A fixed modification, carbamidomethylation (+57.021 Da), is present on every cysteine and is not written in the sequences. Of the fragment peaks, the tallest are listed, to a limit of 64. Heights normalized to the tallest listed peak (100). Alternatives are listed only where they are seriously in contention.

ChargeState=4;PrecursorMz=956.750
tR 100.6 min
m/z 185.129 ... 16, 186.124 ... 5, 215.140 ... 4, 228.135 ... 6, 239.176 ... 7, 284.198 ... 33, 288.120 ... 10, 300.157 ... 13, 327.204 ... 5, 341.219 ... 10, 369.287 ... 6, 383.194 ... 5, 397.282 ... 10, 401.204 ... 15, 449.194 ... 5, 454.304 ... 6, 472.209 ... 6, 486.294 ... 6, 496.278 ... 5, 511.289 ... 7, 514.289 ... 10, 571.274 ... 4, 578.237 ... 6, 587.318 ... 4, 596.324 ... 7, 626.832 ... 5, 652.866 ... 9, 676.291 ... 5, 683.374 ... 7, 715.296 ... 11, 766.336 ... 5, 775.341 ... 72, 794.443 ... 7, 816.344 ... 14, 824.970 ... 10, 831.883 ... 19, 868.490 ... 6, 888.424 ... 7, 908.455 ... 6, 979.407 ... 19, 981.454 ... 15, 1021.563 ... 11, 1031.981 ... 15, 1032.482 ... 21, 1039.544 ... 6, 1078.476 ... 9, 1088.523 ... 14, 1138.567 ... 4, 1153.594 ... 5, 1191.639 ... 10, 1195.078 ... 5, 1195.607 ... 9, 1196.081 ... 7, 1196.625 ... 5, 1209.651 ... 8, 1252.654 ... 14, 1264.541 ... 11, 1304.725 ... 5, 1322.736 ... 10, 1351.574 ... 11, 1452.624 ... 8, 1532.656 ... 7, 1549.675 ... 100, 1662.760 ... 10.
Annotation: 185.129 b2 | 215.140 TL internal | 228.135 IN internal | 284.198 b3 | 288.120 TGE internal | 300.157 GEL internal | 327.204 INV internal | 341.219 LIN internal | 369.287 a4 | 397.282 b4 | 401.204 LTGE internal | 449.194 y3 | 454.304 b5 | 472.209 PTSGE internal | 511.289 b11²⁺ | 571.274 PTSGEV internal | 578.237 y4 | 596.324 b13-H2O²⁺ | 652.866 b14-H2O²⁺ | 676.291 y11²⁺ | 715.296 y5 | 766.336 y13-H2O²⁺ | 775.341 y13²⁺ | 816.344 y6 | 824.970 b17²⁺ | 831.883 y14²⁺ | 888.424 y15²⁺ | 979.407 y7 | 981.454 y17²⁺ | 1031.981 y18²⁺ | 1032.482 y18²⁺ M+1 | 1078.476 y8 | 1088.523 y19²⁺ | 1195.078 y21²⁺ | 1209.651 b13 | 1264.541 y10 | 1304.725 b14-H2O | 1322.736 b14 | 1351.574 y11 | 1452.624 y12 | 1532.656 y13-NH3 | 1549.675 y13 | 1662.760 y14
Sequences that fit:
- IAVIGPNGAGK(carb)STLINVLTGELLPTSGEVYTHENCR - leaning
Observed mass: 3822.971 Da

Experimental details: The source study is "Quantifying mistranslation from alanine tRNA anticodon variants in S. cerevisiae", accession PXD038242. The sample was obtained from Saccharomyces cerevisiae. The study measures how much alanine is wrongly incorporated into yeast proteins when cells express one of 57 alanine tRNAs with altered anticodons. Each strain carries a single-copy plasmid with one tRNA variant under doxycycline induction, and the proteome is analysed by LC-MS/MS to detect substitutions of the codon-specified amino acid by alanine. Sample conditions: material: cells; medium: medium lacking leucine and uracil. Peptides were produced with trypsin as the protease. The spectra come from Orbitrap Eclipse, and fragmentation was by HCD.